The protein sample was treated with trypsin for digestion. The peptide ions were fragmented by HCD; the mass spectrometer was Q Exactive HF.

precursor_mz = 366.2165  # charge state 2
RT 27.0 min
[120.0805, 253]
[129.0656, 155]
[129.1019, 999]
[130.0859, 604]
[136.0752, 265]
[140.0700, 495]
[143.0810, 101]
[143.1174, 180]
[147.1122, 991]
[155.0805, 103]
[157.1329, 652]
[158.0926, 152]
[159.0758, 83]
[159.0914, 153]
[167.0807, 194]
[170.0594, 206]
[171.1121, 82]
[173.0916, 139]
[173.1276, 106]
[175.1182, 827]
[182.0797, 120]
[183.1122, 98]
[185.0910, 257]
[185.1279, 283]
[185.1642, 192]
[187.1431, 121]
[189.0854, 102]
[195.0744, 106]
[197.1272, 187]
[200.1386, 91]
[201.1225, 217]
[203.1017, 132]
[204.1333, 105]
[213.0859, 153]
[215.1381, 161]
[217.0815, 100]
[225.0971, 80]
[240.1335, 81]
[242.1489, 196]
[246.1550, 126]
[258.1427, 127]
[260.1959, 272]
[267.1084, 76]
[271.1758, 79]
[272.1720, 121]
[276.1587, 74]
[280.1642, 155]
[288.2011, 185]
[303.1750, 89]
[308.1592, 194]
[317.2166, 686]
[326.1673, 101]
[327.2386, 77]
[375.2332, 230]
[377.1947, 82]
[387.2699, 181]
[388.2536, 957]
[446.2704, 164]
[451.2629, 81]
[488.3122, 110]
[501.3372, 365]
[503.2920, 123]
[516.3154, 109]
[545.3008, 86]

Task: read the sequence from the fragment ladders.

Taking the precursor at m/z 366.2165 with its charge of 2+, we get a neutral mass of 730.418 Da.

Series: y; read from: C-terminus; start: water plus a proton (19.018):
y1 147.1122: +128.0944 = K
y2 260.1959: +113.0837 = L/I
y3 317.2166: +57.0207 = G
y4 388.2536: +71.0370 = A
y5 501.3372: +113.0836 = L/I
Taking the last y ion from MH+ leaves 230.09 = a gap that fits E + T (order open)

These singly charged ions give only part of the sequence: [gap 230.09]LAGLK. L = Leu or Ile.

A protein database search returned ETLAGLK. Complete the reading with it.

ET accounts for the 230.09 gap (calc. 230.090).
Whole peptide: calculated 730.423 Da, measured 730.418.

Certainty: confident
Fragment assignments:
* 129.1019 = y_1-H2O
* 130.0859 = y_1-NH3
* 147.1122 = y_1
* 203.1017 = a_2
* 213.0859 = b_2-H2O
* 242.1489 = int LAG
* 260.1959 = y_2
* 317.2166 = y_3
* 326.1673 = b_3-H2O
* 388.2536 = y_4
* 501.3372 = y_5